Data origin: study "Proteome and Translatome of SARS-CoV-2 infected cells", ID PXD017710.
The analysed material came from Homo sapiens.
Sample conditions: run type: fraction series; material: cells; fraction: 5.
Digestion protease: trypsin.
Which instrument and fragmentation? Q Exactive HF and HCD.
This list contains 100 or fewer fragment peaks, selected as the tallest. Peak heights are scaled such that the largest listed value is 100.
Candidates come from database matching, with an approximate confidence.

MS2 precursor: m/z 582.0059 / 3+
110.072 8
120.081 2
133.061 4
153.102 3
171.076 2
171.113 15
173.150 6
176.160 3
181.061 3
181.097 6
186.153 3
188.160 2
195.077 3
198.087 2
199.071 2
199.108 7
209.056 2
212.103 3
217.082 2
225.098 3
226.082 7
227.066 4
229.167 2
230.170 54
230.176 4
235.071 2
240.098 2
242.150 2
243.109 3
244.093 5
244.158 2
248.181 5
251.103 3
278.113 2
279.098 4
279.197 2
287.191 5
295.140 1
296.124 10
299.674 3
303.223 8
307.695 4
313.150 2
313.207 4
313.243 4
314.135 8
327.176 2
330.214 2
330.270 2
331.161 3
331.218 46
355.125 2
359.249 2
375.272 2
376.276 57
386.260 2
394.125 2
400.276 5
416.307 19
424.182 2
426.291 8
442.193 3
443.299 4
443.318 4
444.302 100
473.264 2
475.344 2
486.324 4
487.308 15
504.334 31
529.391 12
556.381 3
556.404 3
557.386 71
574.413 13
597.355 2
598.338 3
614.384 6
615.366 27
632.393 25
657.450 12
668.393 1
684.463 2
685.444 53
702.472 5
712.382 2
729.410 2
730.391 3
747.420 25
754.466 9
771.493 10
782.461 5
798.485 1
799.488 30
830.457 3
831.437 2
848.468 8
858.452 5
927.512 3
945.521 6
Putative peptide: (tmt)-TIIQNPTDQQK(tmt)
Certainty: 0.99
Close rivals: none
Mods: a TMT 6/10/11-plex tag on the N-terminus and a TMT 6/10/11-plex tag on K11 | Theoretical neutral mass: 1742.9932 Da | Precursor error: +1.5 ppm | Bond coverage: 10 of 10 | Organism: Homo sapiens | Precursor neutral mass: 1742.996 Da
Matched peaks: 376.276: y1 | 504.334: y2 | 632.393: y3 | 747.420: y4 | 848.468: y5 | 945.521: y6 | 473.264: y6++ | 331.218: b1 | 444.302: b2 | 557.386: b3 | 685.444: b4 | 799.488: b5 | 359.249: y1-NH3 | 486.324: y2-H2O | 487.308: y2-NH3 | 244.158: y2-NH3++ | 614.384: y3-H2O | 615.366: y3-NH3 | 729.410: y4-H2O | 730.391: y4-NH3 | 830.457: y5-H2O | 831.437: y5-NH3 | 927.512: y6-H2O | 426.291: b2-H2O | 782.461: b5-NH3 | 303.223: a1 | 416.307: a2 | 529.391: a3 | 657.450: a4 | 771.493: a5 | 171.113: int. PT-CO | 181.097: int. PT-H2O | 199.071: int. TD-H2O | 199.108: int. PT | 212.103: int. NP | 217.082: int. TD | 242.150: int. IQ | 243.109: int. QN | 244.093: int. DQ | 295.140: int. NPT-H2O | 296.124: int. PTD-H2O | 313.150: int. NPT | 314.135: int. PTD | 442.193: int. PTDQ | 230.170: intact tag